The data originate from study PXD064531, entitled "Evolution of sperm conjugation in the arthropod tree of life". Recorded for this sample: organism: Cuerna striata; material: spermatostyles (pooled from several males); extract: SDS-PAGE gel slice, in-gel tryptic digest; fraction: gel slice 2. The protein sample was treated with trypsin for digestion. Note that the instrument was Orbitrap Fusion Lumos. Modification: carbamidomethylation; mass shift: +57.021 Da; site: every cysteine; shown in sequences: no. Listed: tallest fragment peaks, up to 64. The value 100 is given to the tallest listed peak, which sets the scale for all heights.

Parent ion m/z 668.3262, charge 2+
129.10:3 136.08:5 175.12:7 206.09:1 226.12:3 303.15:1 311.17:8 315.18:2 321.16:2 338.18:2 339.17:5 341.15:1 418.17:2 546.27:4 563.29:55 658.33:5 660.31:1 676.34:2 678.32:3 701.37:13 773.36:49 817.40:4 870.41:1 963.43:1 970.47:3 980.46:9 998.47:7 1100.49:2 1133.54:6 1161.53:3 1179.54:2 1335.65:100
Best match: [Gln->pyro-Glu]-QAGVYRDPQYR (99%)
Calculated monoisotopic mass: 1334.6367 Da
Error: +0.8 ppm
Share of listed intensity explained: 91%
Bonds covered: 6 of 10
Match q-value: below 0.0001
From protein: Uncharacterized protein (g.33526, A0A1B6EZ02)
Precursor neutral mass: 1334.638 Da
Order taken from the database: Q1-V4, Y5-R6
Assignments: 136.08 (imm Y) | 175.12 (y1) | 226.12 (internal-PQ) | 311.17 (a4) | 321.16 (b4-H2O) | 338.18 (y2) | 339.17 (b4) | 341.15 (internal-DPQ) | 546.27 (y4-NH3) | 563.29 (y4) | 658.33 (b6) | 660.31 (y5-H2O) | 678.32 (y5) | 773.36 (b7) | 817.40 (y6-NH3) | 870.41 (b8) | 970.47 (a9) | 980.46 (b9-H2O) | 998.47 (b9) | 1133.54 (a10) | 1161.53 (b10) | 1335.65 (p)